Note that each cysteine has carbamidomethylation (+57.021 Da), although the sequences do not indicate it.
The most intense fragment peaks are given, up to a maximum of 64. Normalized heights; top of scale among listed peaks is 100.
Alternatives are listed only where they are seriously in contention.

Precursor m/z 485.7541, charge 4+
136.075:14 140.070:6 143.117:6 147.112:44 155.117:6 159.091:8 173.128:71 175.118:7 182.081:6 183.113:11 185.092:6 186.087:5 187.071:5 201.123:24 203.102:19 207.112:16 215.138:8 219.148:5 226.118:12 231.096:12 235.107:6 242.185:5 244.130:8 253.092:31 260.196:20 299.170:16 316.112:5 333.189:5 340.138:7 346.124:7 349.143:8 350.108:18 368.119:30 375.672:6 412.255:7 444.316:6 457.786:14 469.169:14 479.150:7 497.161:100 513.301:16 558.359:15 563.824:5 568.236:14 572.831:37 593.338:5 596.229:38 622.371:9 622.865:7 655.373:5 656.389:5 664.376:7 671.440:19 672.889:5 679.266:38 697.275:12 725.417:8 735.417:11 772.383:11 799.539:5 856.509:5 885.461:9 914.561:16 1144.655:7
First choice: HDDEVTVTEDKINALIK
Assignment confidence: very strong, 99%
PTMs: none; Formula: C83H138N22O31; Theoretical neutral mass: 1938.9898 Da; Error: -1.3 ppm; Source protein: Large ribosomal subunit protein P1 (RPLP1, P05386); Protein's organism: Homo sapiens; Measured neutral mass: 1938.987 Da; Residues whose order the peaks leave open: H1-D2, T8-E9, A14-L15
Interpreted peaks:
ion	m/z
y_1	147.112
y_2	260.196
y_4	444.316
y_5	558.359
y_6	671.440
y_7	799.539
y_8	914.561
y_8^2+	457.786
y_10	1144.655
y_10^2+	572.831
y_11^2+	622.371
y_12^2+	672.889
b_2	253.092
b_3	368.119
b_4	497.161
b_5	596.229
b_6	697.275
b_6^2+	349.143
y_2-18	242.185
y_9-18^2+	513.301
y_10-18^2+	563.824
y_12-17^2+	664.376
b_3-18	350.108
b_4-18	479.150
b_6-18	679.266
b_6-18^2+	340.138
a_4	469.169
a_5	568.236
int(VT-28)	173.128
int(VT-18)	183.113
int(NA)	186.087
int(VT)	201.123
int(TE-28)	203.102
int(TE)	231.096
int(DK)	244.130
int(INA)	299.170
int(TED)	346.124
int(INAL)	412.255

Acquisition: The specimen is from Homo sapiens. Sample conditions: clinical group: rheumatoid arthritis; material: CD14+ monocytes; treatment: tocilizumab; time: 4 months; method: LC-MS/MS Q Exactive. Fragmentation: HCD.